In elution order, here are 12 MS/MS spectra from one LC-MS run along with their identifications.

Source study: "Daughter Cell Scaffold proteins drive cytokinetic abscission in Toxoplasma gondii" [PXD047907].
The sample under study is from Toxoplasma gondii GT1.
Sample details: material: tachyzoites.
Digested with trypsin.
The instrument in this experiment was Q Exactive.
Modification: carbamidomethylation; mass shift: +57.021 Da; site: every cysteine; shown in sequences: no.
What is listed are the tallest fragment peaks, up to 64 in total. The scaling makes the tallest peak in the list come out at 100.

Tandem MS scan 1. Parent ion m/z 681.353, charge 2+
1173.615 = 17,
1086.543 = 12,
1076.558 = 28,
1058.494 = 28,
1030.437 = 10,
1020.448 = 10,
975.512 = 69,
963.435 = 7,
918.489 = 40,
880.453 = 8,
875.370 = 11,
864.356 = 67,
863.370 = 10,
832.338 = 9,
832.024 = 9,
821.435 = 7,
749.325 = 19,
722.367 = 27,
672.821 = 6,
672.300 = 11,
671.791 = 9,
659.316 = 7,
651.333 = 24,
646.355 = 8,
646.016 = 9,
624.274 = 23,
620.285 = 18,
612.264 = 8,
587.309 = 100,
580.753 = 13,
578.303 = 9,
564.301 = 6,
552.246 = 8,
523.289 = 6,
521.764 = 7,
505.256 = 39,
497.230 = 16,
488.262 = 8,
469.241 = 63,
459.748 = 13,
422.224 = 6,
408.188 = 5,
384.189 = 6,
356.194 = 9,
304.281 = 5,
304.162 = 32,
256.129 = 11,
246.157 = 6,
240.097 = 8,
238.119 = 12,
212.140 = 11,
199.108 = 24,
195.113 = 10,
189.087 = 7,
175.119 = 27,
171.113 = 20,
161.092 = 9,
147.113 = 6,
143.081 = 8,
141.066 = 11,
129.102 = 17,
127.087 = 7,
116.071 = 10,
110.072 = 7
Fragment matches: 147.11 is y1 +K; 422.22 is y4 +SST; 564.30 is y6 +AA; 651.33 is y7 +S; 722.37 is y8 +A; 821.44 is y9 +V; 918.49 is y10 +P; 459.75 is y10++; 975.51 is y11 +G; 488.26 is y11++; 1076.56 is y12 +T; 1173.62 is y13 +P; 587.31 is y13++; 189.09 is b2 +ST; 129.10 is y1-H2O; 578.30 is y13-H2O++; 161.09 is a2; 238.12 is int. PTG-H2O; 256.13 is int. PTG; 523.29 is int. PTGPVA
Top candidate: STPTGPVASAASSTK
Estimated probability: 99%
Alternative assignments: none

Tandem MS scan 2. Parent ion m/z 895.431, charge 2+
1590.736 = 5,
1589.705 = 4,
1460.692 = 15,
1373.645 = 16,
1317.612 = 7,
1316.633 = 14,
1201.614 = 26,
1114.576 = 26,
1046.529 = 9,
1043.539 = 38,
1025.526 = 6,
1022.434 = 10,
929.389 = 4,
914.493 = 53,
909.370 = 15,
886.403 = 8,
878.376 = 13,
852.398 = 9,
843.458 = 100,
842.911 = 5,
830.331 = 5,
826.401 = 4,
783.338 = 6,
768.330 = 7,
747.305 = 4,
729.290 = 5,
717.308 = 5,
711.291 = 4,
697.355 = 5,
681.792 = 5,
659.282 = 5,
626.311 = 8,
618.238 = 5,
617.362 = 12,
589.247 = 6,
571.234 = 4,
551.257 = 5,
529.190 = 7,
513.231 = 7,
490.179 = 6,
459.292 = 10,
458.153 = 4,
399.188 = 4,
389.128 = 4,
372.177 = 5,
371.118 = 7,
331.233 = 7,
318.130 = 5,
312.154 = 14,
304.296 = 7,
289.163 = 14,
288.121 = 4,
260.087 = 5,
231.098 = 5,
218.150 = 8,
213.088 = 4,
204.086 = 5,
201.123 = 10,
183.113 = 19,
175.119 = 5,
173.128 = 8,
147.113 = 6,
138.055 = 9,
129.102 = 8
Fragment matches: 147.11 is y1 +K; 218.15 is y2 +A; 331.23 is y3 +L; 459.29 is y4 +Q; 617.36 is y6 +SA; 843.46 is y8 +PE; 914.49 is y9 +A; 1043.54 is y10 +E; 1114.58 is y11 +A; 1201.61 is y12 +S; 1316.63 is y13 +D; 1373.65 is y14 +G; 1460.69 is y15 +S; 201.12 is b2 +VT; 589.25 is b6; 747.31 is b8 +SA; 129.10 is y1-H2O; 1025.53 is y10-H2O; 183.11 is b2-H2O; 312.15 is b3-H2O; 399.19 is b4-H2O; 571.23 is b6-H2O; 929.39 is b10-H2O; 173.13 is a2; 213.09 is int. TE-H2O; 231.10 is int. TE; 260.09 is int. SGD; 288.12 is int. SAE; 318.13 is int. TES; 389.13 is int. ESGD; 513.23 is int. PESAQ; 626.31 is int. PESAQL
Top candidate: VTESGDSAEAPESAQLAK
Estimated probability: 99%
Alternative assignments: none

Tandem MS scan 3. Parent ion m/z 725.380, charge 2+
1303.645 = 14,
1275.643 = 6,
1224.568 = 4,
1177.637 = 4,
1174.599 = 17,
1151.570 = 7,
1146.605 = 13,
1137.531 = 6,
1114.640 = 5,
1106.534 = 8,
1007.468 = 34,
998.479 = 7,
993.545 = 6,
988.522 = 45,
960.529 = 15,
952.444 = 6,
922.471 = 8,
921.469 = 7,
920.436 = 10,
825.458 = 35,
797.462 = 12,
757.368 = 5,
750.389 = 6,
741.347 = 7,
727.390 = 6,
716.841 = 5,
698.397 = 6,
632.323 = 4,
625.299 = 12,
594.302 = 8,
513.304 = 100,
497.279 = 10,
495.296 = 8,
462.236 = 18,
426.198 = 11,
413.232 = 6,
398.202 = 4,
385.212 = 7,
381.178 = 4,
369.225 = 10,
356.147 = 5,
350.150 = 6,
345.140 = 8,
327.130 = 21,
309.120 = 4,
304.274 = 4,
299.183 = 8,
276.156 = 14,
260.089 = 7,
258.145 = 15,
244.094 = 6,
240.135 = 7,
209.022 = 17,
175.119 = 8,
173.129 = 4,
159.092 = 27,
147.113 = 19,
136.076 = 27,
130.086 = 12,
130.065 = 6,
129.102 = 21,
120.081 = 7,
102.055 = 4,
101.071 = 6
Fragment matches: 147.11 is y1 +K; 276.16 is y2 +E; 462.24 is y3 +W; 625.30 is y4 +Y; 1151.57 is y10; 299.18 is b3 +AAR; 825.46 is b9; 413.23 is b9++; 988.52 is b10 +Y; 1174.60 is b11 +W; 1303.65 is b12 +E; 129.10 is y1-H2O; 130.09 is y1-NH3; 258.15 is y2-H2O; 797.46 is a9; 960.53 is a10; 1146.61 is a11; 1275.64 is a12; 102.06 is immonium E; 136.08 is immonium Y; 159.09 is immonium W
Top candidate: AARPSSGVVYWEK
Estimated probability: 90%
Alternative assignments: none

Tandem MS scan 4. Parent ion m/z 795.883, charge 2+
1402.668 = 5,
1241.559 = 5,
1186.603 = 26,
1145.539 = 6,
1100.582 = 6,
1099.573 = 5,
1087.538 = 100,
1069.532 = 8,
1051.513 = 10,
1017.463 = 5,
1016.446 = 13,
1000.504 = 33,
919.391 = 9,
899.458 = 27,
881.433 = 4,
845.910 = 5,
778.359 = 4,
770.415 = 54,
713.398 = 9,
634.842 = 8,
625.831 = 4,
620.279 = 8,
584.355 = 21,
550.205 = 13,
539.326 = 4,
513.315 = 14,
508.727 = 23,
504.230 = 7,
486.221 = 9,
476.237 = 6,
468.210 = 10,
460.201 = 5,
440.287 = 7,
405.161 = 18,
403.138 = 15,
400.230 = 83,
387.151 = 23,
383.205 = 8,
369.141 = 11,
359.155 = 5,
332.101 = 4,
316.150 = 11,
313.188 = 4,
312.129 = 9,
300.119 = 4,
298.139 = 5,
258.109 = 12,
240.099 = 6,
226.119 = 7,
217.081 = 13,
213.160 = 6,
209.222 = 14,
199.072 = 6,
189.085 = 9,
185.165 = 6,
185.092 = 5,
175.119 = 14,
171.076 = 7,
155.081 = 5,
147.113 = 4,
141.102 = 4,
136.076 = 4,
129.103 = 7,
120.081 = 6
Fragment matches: 175.12 is y1 +R; 400.23 is y4 +PGA; 513.32 is y5 +L; 584.36 is y6 +A; 713.40 is y7 +E; 770.42 is y8 +G; 899.46 is y9 +E; 1000.50 is y10 +T; 1087.54 is y11 +S; 1186.60 is y12 +V; 1402.67 is y14 +SE; 189.09 is b2 +ST; 405.16 is b4 +SE; 504.23 is b5 +V; 383.21 is y4-NH3; 1069.53 is y11-H2O; 171.08 is b2-H2O; 258.11 is b3-H2O; 387.15 is b4-H2O; 486.22 is b5-H2O; 476.24 is a5; 155.08 is int. PG; 199.07 is int. SE-H2O; 217.08 is int. SE; 226.12 is int. PGA; 298.14 is int. SEV-H2O; 316.15 is int. SEV
Top candidate: STSEVSTEGEALPGAR
Estimated probability: 99%
Alternative assignments: none
Probable second peptide in the scan: SPPPSPPPTESAPGAPPSDTPSCR, charge 3, m/z 796.04; its peaks: 185.09 is b2; 620.28 is y5; 919.39 is y8; 1016.45 is y9; 1241.56 is y12

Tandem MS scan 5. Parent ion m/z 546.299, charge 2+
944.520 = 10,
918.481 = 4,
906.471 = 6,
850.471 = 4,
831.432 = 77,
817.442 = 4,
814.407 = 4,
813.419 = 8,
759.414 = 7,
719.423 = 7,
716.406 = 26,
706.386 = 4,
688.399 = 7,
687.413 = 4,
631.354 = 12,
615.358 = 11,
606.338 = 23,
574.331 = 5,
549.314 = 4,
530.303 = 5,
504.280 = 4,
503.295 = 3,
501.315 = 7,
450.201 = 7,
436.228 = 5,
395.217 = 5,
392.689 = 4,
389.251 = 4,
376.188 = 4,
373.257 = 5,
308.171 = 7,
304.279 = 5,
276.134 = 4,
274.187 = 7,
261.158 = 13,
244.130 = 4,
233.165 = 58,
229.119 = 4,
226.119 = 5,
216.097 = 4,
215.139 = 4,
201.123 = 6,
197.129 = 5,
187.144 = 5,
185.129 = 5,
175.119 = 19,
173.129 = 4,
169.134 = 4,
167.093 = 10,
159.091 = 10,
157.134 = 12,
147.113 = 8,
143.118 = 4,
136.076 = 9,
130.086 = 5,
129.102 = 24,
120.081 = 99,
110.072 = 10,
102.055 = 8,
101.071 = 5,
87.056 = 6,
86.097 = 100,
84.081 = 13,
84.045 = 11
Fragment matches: 175.12 is y1 +R; 274.19 is y2 +V; 373.26 is y3 +V; 501.32 is y4 +Q; 615.36 is y5 +N; 716.41 is y6 +T; 831.43 is y7 +D; 944.52 is y8 +L; 261.16 is b2 +FL; 376.19 is b3 +D; 813.42 is y7-H2O; 814.41 is y7-NH3; 233.17 is a2; 201.12 is int. LD-CO; 216.10 is int. TN; 229.12 is int. LD; 84.05 is immonium Q-NH3; 86.10 is immonium L/I; 87.06 is immonium N; 101.07 is immonium Q; 120.08 is immonium F
Top candidate: FLDTNQVVR
Estimated probability: 99%
Alternative assignments: none

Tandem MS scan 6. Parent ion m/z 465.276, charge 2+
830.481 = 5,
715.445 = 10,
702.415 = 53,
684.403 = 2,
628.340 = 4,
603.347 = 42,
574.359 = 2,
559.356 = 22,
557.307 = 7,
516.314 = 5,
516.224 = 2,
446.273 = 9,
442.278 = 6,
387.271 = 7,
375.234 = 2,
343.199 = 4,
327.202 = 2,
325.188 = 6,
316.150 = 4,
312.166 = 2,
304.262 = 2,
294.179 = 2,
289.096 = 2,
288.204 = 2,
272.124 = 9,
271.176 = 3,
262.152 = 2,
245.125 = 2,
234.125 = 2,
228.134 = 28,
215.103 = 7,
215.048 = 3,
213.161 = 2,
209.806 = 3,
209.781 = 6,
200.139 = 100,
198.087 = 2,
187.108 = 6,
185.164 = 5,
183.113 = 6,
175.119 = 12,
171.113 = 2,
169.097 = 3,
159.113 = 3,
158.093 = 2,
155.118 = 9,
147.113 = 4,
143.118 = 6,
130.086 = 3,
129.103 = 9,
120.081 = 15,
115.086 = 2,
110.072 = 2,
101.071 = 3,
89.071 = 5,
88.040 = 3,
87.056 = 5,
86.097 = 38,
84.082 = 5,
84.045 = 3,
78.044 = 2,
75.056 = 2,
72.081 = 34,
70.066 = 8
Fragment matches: 175.12 is y1 +R; 262.15 is y2 +S; 375.23 is y3 +L; 446.27 is y4 +A; 559.36 is y5 +L; 715.45 is y7 +GV; 830.48 is y8 +D; 215.10 is b2 +VD; 272.12 is b3 +G; 158.09 is y1-NH3; 245.13 is y2-NH3; 271.18 is y5-H2O++; 187.11 is a2; 72.08 is immonium V; 86.10 is immonium L/I; 88.04 is immonium D
Top candidate: VDGVLALSR
Estimated probability: 99%
Alternative assignments: none

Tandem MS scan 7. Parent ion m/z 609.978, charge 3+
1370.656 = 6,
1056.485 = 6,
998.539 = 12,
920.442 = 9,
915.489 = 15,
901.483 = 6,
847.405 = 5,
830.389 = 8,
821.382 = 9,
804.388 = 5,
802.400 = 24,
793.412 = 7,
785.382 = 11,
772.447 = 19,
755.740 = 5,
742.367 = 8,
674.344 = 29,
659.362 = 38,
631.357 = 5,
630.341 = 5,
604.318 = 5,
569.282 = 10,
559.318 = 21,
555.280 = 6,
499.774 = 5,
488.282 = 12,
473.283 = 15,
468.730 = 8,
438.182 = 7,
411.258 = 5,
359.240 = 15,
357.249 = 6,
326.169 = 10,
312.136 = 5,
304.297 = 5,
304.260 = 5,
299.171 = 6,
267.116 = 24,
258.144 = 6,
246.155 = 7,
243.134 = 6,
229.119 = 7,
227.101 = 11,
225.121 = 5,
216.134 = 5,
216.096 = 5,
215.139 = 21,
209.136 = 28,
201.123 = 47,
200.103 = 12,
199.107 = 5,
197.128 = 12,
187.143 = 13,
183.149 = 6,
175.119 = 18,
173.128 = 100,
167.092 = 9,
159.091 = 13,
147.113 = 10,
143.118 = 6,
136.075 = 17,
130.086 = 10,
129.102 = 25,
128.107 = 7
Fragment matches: 175.12 is y1 +R; 359.24 is y3 +AI; 473.28 is y4 +N; 659.36 is y5 +W; 772.45 is y6 +I; 901.48 is y7 +E; 998.54 is y8 +P; 499.77 is y8++; 229.12 is b2 +DL; 830.39 is b7; 1056.49 is b9 +PE; 555.28 is b5-H2O; 201.12 is a2; 299.17 is int. NAI; 159.09 is immonium W
Top candidate: DLSKEQEPEIWNAIR
Estimated probability: 99%
Alternative assignments: none

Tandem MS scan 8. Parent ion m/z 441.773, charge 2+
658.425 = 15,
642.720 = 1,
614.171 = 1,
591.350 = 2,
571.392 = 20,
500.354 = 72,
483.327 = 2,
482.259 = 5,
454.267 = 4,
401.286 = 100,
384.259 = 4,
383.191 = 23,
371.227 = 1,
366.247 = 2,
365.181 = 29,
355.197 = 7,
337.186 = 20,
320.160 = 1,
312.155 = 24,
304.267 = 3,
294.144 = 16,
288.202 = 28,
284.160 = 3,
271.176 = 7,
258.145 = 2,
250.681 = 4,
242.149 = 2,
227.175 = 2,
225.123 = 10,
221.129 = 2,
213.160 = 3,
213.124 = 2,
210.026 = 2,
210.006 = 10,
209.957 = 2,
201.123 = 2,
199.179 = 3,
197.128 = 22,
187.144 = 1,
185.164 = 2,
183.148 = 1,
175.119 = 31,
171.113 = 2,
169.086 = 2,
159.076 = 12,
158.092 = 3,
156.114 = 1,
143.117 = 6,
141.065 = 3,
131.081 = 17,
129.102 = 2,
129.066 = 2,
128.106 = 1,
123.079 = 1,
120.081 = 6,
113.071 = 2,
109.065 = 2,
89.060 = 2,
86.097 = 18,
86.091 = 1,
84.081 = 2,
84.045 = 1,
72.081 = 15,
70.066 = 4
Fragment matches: 175.12 is y1 +R; 288.20 is y2 +L; 401.29 is y3 +L; 500.35 is y4 +V; 250.68 is y4++; 571.39 is y5 +A; 658.43 is y6 +S; 225.12 is b2 +[-17.0265]-QL; 312.16 is b3 +S; 383.19 is b4 +A; 482.26 is b5 +V; 158.09 is y1-NH3; 271.18 is y2-NH3; 384.26 is y3-NH3; 483.33 is y4-NH3; 294.14 is b3-H2O; 365.18 is b4-H2O; 84.05 is a1; 197.13 is a2; 284.16 is a3; 355.20 is a4; 454.27 is a5; 131.08 is int. SA-CO; 141.07 is int. SA-H2O; 143.12 is int. AV-CO; 159.08 is int. SA; 171.11 is int. AV; 185.16 is int. VL-CO; 199.18 is int. LL-CO; 201.12 is int. LS; 213.16 is int. VL; 227.18 is int. LL; 258.15 is int. SAV; 371.23 is int. LSAV; 72.08 is immonium V; 86.10 is immonium L/I
Top candidate: [-17.0265]-QLSAVLLR
Estimated probability: 99%
Alternative assignments: none

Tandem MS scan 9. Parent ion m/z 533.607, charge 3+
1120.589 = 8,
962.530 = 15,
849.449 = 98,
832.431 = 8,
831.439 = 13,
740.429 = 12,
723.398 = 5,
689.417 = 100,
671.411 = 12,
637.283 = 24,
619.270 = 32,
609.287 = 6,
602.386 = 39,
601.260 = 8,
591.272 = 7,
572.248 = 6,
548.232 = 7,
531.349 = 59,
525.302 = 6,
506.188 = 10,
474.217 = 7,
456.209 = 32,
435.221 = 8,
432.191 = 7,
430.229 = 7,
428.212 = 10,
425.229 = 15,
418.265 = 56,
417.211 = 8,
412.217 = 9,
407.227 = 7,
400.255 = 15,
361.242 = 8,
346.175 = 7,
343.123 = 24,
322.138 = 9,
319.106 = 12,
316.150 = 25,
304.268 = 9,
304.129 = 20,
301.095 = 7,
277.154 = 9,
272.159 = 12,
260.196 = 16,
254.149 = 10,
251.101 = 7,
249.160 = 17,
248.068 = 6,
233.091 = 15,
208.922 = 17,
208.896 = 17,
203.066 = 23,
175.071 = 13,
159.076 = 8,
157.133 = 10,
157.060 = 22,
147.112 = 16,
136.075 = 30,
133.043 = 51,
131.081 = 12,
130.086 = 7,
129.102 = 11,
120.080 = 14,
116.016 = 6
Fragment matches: 147.11 is y1 +K; 260.20 is y2 +L; 361.24 is y3 +T; 418.27 is y4 +G; 531.35 is y5 +I; 602.39 is y6 +A; 689.42 is y7 +S; 849.45 is y8 +C; 425.23 is y8++; 962.53 is y9 +I; 203.07 is b2 +SD; 316.15 is b3 +I; 637.28 is b6 +YSA; 129.10 is y1-H2O; 130.09 is y1-NH3; 400.26 is y4-H2O; 671.41 is y7-H2O; 831.44 is y8-H2O; 548.23 is b5-H2O; 619.27 is b6-H2O; 175.07 is a2; 609.29 is a6; 131.08 is int. SA-CO; 159.08 is int. SA; 233.09 is int. YS-H2O; 248.07 is int. CS; 249.16 is int. IY-CO; 251.10 is int. YS; 254.15 is int. SAI-H2O; 272.16 is int. SAI; 277.15 is int. IY; 301.10 is int. CSA-H2O; 304.13 is int. YSA-H2O; 319.11 is int. CSA; 322.14 is int. YSA; 432.19 is int. SAIC; 435.22 is int. IYSA; 133.04 is immonium C(cam); 136.08 is immonium Y
Top candidate: SDIYSAICSAIGTLK
Estimated probability: 99%
Alternative assignments: none

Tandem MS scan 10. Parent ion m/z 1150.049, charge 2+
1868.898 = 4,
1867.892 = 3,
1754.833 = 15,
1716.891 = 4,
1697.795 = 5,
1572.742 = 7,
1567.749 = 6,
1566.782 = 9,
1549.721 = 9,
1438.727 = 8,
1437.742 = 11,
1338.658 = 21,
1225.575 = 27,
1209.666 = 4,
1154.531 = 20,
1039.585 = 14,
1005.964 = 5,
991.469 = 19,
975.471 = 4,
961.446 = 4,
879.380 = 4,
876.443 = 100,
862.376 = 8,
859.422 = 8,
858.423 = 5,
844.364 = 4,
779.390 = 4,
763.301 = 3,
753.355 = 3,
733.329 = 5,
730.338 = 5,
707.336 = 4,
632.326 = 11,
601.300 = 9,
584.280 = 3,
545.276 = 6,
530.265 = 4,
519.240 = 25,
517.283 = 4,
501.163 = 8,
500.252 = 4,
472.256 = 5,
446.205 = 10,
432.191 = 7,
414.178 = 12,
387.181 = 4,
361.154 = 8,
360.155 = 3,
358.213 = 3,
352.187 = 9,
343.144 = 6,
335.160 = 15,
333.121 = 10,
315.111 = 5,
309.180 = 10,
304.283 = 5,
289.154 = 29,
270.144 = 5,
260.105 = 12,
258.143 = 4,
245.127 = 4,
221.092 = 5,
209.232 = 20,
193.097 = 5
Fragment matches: 519.24 is y4; 632.33 is y5 +I; 779.39 is y6 +F; 876.44 is y7 +P; 991.47 is y8 +D; 1154.53 is y9 +Y; 1225.58 is y10 +A; 1338.66 is y11 +L; 1437.74 is y12 +V; 1566.78 is y13 +E; 1697.80 is y14 +M; 1754.83 is y15 +G; 1867.89 is y16 +L; 260.11 is b2 +VC; 361.15 is b3 +T; 432.19 is b4 +A; 545.28 is b5 +L; 733.33 is b7 +GM; 862.38 is b8 +E; 961.45 is b9 +V; 258.14 is y2-H2O; 387.18 is y3-H2O; 858.42 is y7-H2O; 859.42 is y7-NH3; 1549.72 is y13-NH3; 343.14 is b3-H2O; 414.18 is b4-H2O; 584.28 is b6-H2O; 844.36 is b8-H2O; 517.28 is a5; 245.13 is int. PF; 315.11 is int. CTA-H2O; 333.12 is int. CTA; 358.21 is int. PFI; 360.16 is int. DPF; 446.21 is int. CTAL; 472.26 is int. PFIN; 601.30 is int. PFINE; 730.34 is int. PFINEE; 1868.90 is y16 iso1
Top candidate: VCTALGMEVLAYDPFINEEK
Estimated probability: 99%
Alternative assignments: none

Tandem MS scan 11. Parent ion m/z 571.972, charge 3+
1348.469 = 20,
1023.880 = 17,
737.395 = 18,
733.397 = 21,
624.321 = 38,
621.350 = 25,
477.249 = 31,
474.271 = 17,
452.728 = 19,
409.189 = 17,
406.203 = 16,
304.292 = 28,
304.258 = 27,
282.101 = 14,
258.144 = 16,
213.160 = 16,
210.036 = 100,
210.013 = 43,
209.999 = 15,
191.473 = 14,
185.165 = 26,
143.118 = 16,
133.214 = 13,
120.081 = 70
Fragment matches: 477.25 is y4; 624.32 is y5 +F; 737.40 is y6 +L; 213.16 is b2 +VI; 474.27 is b4 +FN; 621.35 is b5 +F; 258.14 is y2-NH3; 185.17 is a2; 409.19 is int. FNF; 120.08 is immonium F
Top candidate: VIFNFLQDLFAMQK
Estimated probability: 90%
Alternative assignments: none

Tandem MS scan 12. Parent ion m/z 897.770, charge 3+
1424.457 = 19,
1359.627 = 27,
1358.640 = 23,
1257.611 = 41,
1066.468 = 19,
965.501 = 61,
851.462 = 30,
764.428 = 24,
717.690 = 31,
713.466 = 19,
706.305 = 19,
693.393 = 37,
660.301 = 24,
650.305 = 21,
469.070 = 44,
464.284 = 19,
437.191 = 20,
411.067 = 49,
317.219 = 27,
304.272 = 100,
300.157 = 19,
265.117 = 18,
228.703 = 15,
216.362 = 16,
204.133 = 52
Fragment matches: 204.13 is y2 +GK; 317.22 is y3 +L; 464.28 is y4 +F; 693.39 is y6 +TQ; 764.43 is y7 +A; 851.46 is y8 +S; 965.50 is y9 +N; 1257.61 is y11 +YE; 1358.64 is y12 +T; 660.30 is b7-H2O; 265.12 is int. TY; 300.16 is int. DAI
Top candidate: SSFGDAIVEAIGWTYENSATQFLGK
Estimated probability: 90%
Alternative assignments: none